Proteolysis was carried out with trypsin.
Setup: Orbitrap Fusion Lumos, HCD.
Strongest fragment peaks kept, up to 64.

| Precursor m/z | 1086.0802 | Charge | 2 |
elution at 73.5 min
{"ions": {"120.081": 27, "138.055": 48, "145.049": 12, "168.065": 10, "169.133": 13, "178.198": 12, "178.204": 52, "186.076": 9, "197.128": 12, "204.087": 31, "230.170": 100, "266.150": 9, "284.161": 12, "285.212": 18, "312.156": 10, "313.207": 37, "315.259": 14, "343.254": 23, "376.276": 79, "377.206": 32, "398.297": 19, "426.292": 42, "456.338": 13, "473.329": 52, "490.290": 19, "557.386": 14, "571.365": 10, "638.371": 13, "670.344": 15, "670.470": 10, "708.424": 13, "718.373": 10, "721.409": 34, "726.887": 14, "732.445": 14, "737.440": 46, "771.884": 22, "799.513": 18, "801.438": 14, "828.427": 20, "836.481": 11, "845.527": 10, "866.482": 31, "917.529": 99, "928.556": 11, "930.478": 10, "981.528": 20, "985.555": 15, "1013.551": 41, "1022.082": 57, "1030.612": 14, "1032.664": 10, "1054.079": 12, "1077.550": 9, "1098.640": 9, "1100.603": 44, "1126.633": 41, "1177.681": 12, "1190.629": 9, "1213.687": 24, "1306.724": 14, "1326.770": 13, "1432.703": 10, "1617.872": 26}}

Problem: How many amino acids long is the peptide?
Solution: 14 residues.

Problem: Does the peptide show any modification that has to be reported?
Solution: Yes, the peptide is modified: a TMT 6/10/11-plex tag on the N-terminus, oxidation on M1, oxidation on M11 and a TMT 6/10/11-plex tag on K14.

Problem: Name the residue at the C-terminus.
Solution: K, that is, lysine.

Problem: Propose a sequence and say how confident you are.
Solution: (tmt)-M(ox)LPVDEFLPVM(ox)FDK(tmt) (confident, 99%)

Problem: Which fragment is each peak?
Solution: 376.276 = y1 +K(tmt), 638.371 = y3 +FD, 981.528 = y6 +PVM(ox), 377.206 = b1 +(tmt)-M(ox), 490.290 = b2 +L, 801.438 = b5 +PVD, 930.478 = b6 +E, 1077.550 = b7 +F, 1190.629 = b8 +L, 721.409 = y4-CH4SO, 917.529 = y6-CH4SO, 1030.612 = y7-CH4SO, 1177.681 = y8-CH4SO, 1306.724 = y9-CH4SO, 1617.872 = y12-CH4SO, 426.292 = b2-CH4SO, 737.440 = b5-CH4SO, 866.482 = b6-CH4SO, 1013.551 = b7-CH4SO, 1126.633 = b8-CH4SO, 1054.079 = prec-CH4SO++, 120.081 = F immonium, 230.170 = whole tag